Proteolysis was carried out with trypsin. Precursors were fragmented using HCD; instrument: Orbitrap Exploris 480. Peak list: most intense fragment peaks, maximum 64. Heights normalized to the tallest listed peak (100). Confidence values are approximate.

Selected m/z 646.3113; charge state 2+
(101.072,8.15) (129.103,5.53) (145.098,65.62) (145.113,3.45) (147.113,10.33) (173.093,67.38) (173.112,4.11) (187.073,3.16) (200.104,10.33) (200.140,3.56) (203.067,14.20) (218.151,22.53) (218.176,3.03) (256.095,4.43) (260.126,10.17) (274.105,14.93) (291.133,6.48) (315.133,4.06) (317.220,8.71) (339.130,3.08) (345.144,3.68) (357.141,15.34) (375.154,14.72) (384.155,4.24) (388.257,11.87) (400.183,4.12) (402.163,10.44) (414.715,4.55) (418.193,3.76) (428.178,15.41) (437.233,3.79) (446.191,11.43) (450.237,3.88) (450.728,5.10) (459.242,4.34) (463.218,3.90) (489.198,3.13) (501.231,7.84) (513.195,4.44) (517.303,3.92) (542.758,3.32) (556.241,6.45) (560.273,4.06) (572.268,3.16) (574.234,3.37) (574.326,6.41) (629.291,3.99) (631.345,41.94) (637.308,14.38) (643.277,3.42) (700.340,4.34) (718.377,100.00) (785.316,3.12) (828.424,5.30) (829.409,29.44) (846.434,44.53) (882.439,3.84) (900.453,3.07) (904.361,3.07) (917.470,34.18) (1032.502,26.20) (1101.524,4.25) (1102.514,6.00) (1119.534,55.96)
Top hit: TASDAQSGGEAVAK (99%)
Modifications: none | Mass error: +2.2 ppm | Cleavages seen: 12 of 13 | Protein: Methyl-accepting chemotaxis protein (C3Y92_09005, A0A4P6HKB3) | Position in protein: 459-472 | Observed mass: 1290.608 Da | Order not shown by the fragments: T1-A2
Peak identities:
147.113	y1+
218.151	y2+
317.220	y3+
388.257	y4+
517.303	y5+
574.326	y6+
631.345	y7+
718.377	y8+
846.434	y9+
917.470	y10+
459.242	y10++
1032.502	y11+
1119.534	y12+
560.273	y12++
173.093	b2+
260.126	b3+
375.154	b4+
446.191	b5+
904.361	b10+
129.103	y1-H2O+
200.140	y2-H2O+
828.424	y9-H2O+
829.409	y9-NH3+
414.715	y9-H2O++
900.453	y10-NH3+
450.237	y10-H2O++
450.728	y10-NH3++
1101.524	y12-H2O+
1102.514	y12-NH3+
357.141	b4-H2O+
428.178	b5-H2O+
556.241	b6-H2O+
643.277	b7-H2O+
145.098	a2+
418.193	a5+
637.308	precursor-H2O++
187.073	internal-DA
200.104	internal-AQ
203.067	internal-SD
256.095	internal-ASD-H2O
274.105	internal-ASD
315.133	internal-DAQ
345.144	internal-ASDA
402.163	internal-SDAQ
101.072	imm(Q)